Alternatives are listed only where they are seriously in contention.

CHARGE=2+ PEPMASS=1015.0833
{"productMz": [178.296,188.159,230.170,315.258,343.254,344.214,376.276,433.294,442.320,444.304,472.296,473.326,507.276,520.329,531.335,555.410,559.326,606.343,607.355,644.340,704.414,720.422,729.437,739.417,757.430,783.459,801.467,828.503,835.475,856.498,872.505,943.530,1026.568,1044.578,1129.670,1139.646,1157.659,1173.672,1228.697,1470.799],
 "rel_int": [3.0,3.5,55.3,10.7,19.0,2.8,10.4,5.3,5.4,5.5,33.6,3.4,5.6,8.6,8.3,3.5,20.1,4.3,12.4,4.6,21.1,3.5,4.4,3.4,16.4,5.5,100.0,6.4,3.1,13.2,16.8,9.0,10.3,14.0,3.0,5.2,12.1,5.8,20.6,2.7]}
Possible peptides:
* [TMT6plex]-LESPTVSTLAPPSSGK[TMT6plex], 0.99
Formula: C84[13C]8H155N19[15N]2O29
Explained intensity: 91%
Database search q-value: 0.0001
Source protein: Pyrroline-5-carboxylate reductase 2 (Pycr2, Q922Q4)
Fragment ions: 230.170 -> whole tag | 315.258 -> a1 | 343.254 -> b1 | 376.276 -> y1 | 433.294 -> y2 | 444.304 -> a2 | 472.296 -> b2 | 520.329 -> y3 | 531.335 -> a3 | 559.326 -> b3 | 607.355 -> y4 | 704.414 -> y5 | 729.437 -> a5 | 739.417 -> b5-H2O | 757.430 -> b5 | 783.459 -> y6-H2O | 801.467 -> y6 | 828.503 -> a6 | 856.498 -> b6 | 872.505 -> y7 | 943.530 -> b7 | 1026.568 -> b8-H2O | 1044.578 -> b8 | 1129.670 -> a9 | 1139.646 -> b9-H2O | 1157.659 -> b9 | 1173.672 -> y10 | 1228.697 -> b10

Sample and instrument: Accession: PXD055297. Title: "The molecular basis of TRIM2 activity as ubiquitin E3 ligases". Species listed for the study: Homo sapiens and Mus musculus. Conditions of this sample: method: TMT isobaric labelling, high pH reversed-phase fractionation, nanoLC-MS/MS DDA; fraction: fraction 11. Protease: trypsin. The fragments were produced by HCD.